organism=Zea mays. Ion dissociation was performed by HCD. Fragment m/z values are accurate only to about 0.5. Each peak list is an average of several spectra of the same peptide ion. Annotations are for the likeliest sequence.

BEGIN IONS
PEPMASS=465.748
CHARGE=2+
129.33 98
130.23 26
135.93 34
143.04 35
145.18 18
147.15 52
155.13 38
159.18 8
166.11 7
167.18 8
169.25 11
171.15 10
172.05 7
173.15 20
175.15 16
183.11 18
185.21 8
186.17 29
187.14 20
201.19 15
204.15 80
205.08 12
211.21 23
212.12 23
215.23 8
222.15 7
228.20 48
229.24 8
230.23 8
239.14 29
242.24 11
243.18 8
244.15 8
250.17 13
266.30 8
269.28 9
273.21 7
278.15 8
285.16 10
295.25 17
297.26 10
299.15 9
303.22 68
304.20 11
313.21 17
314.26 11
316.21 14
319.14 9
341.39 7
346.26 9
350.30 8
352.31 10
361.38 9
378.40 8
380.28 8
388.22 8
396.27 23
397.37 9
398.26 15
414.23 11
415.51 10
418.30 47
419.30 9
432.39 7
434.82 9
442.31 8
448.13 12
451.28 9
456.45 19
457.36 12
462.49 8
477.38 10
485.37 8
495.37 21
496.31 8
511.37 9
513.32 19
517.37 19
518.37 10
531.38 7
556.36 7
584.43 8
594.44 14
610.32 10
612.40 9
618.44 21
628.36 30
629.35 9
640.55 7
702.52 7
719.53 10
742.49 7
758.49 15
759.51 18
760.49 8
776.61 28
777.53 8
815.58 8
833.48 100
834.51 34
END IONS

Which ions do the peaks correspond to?
147.15 y1
204.15 y2
303.22 y3
418.30 y4
517.37 y5
618.44 y6
719.53 y7
776.61 y8
833.48 y9
155.13 b2
212.12 b3
313.21 b4
414.23 b5
513.32 b6
628.36 b7
186.17 y2-H2O
758.49 y8-H2O
295.25 b4-H2O
396.27 b5-H2O
610.32 b7-H2O
485.37 a6
285.16 a4 or y3-H2O
397.37 b5-H2O iso1
419.30 y4 iso1
629.35 b7 iso1
777.53 y8 iso1
834.51 y9 iso1

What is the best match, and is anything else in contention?
PGGTTVDVGK
Assignment confidence: high, 99%

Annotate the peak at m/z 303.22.
m/z 303.22: y3, the last 3 residues (VGK), charge 1+.

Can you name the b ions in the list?
b2, b3, b4, b5, b6 and b7.